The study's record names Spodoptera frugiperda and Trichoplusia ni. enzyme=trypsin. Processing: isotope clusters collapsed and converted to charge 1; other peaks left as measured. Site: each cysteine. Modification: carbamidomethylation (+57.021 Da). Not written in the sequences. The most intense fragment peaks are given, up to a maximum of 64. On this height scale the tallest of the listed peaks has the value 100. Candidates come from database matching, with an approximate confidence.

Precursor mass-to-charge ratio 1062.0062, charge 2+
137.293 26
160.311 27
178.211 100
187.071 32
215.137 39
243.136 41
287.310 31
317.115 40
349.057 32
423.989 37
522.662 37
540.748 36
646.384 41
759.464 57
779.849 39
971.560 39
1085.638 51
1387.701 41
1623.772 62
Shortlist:
- LEGETSNDELM(ox)EILDSAIK (prob. 60%)
- none of these (prob. 40%)
Precursor neutral mass: 2121.998 Da
Ions assigned:
mz,ion
646.384,y6
759.464,y7
243.136,b2
215.137,a2